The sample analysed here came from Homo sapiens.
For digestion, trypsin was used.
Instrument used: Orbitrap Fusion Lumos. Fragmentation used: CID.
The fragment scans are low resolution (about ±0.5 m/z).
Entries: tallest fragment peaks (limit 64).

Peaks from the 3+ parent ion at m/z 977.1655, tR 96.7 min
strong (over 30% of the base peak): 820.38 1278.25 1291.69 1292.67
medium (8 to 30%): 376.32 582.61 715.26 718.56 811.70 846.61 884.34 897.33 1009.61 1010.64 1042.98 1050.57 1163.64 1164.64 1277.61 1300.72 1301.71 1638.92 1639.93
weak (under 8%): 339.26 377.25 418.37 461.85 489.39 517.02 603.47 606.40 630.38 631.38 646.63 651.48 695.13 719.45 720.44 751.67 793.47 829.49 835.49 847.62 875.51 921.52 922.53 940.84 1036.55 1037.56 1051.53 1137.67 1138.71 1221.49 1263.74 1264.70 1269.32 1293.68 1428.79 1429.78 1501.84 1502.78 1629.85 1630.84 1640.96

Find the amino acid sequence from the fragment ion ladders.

For the precursor at m/z 977.1655 in charge state 3+, the neutral mass is 2928.475 Da.

The y ladder begins at 19.018 (water plus a proton) and is read from the C-terminus:
y1 376.32: +357.30 = K(+229.16)
y2 489.39: +113.07 = L/I
y3 603.47: +114.08 = N
y4 718.56: +115.09 = D
y5 846.61: +128.05 = Q
y6 1009.61: +163.00 = Y
y7 1137.67: +128.06 = Q
y8 1300.72: +163.05 = Y
y9 1428.79: +128.07 = Q
y11 1638.92: +210.13 = perhaps L/I + P (order unknown)
Difference between MH+ and the last y ion: 1290.56 = unidentified residues

b series, read from the N-terminus, beginning at a proton (1.007):
b ion 606.40: +605.39 = unidentified residues
b ion 720.44: +114.04 = N
b ion 835.49: +115.05 = D
b ion 922.53: +87.04 = S
b ion 1050.57: +128.04 = Q
b ion 1163.64: +113.07 = L/I
b ion 1291.69: +128.05 = Q
b ion 1501.84: +210.15 = perhaps L/I + P (order unknown)
b ion 1629.85: +128.01 = Q

So far the sequence reads [605.39 Da]NDSQLQ[210.15 Da]QYQYQDNLK(+229.16), with masses in place of the unread parts. Read L as L or I.

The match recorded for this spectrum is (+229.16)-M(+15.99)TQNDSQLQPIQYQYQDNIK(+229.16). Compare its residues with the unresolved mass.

605.39 = (+229.16)-M(+15.99)TQ (calculated 605.305)
210.15 = PI (calculated 210.137)
Its calculated mass is 2928.469 Da, and the precursor gives 2928.475.

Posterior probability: 99%
Matched peaks: 376.32 (y_1), 489.39 (y_2), 582.61 (b_8++), 603.47 (y_3), 606.40 (b_3), 695.13 (b_10++), 715.26 (y_9++), 718.56 (y_4), 719.45 (y_4 isotope), 720.44 (b_4), 751.67 (b_11++), 820.38 (y_11++), 829.49 (y_5-NH3), 835.49 (b_5), 846.61 (y_5), 847.62 (y_5 isotope), 884.34 (y_12++), 897.33 (b_13++), 922.53 (b_6), 940.84 (y_13++), 1009.61 (y_6), 1010.64 (y_6 isotope), 1042.98 (b_15++), 1050.57 (b_7), 1051.53 (b_7 isotope), 1137.67 (y_7), 1138.71 (y_7 isotope), 1163.64 (b_8), 1164.64 (b_8 isotope), 1277.61 (b_19++ or y_19++), 1291.69 (b_9), 1292.67 (b_9 isotope), 1300.72 (y_8), 1301.71 (y_8 isotope), 1428.79 (y_9), 1429.78 (y_9 isotope), 1501.84 (b_11), 1502.78 (b_11 isotope), 1629.85 (b_12), 1630.84 (b_12 isotope), 1638.92 (y_11)